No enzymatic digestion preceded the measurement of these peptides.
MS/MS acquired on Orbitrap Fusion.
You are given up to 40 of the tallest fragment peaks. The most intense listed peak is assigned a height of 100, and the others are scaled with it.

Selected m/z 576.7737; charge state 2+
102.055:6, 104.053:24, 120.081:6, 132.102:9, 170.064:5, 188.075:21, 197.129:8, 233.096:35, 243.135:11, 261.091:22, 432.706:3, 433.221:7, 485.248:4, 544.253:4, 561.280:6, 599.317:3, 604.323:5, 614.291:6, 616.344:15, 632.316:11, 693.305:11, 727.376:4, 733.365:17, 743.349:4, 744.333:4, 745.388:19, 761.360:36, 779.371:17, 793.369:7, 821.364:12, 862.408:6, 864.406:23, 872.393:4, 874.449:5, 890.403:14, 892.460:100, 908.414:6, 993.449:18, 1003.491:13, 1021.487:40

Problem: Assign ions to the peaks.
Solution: imm. E at 102.055, imm. M at 104.053, imm. F at 120.081, y1 at 132.102, a2 at 233.096, y2-H2O at 243.135, b2 at 261.091, FER internal at 433.221, ERQA internal at 485.248, FERQ internal at 561.280, y5-NH3 at 599.317, y5 at 616.344, b5 at 693.305, y6-H2O at 727.376, y6 at 745.388, a6 at 793.369, b6 at 821.364, y7-H2O at 874.449, y7 at 892.460, y8-H2O at 1003.491

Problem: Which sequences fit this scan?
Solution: MEFERQAEI (confidence 99%)